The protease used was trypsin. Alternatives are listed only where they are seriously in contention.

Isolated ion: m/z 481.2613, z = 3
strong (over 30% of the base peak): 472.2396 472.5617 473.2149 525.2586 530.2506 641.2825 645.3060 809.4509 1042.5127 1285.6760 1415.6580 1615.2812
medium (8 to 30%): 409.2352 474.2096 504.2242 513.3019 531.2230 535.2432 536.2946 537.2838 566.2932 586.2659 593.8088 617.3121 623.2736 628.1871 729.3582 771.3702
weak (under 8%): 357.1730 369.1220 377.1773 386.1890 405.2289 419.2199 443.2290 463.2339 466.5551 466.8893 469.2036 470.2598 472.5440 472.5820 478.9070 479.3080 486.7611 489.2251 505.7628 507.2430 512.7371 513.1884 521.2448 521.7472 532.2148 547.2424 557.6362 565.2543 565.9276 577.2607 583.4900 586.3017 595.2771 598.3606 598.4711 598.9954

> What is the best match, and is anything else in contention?
GVVDVYPNKPEPK (prob. 99%)

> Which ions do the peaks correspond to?
m/z 1285.6760: y11
m/z 809.4509: y7
m/z 536.2946: y9^2
m/z 593.8088: y10^2
m/z 486.7611: b9^2
m/z 405.2289: y7^2
m/z 470.2598: b5
m/z 598.3606: y5

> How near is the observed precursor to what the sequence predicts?
From the calculated m/z, 481.2610, an error of +0.5 ppm follows.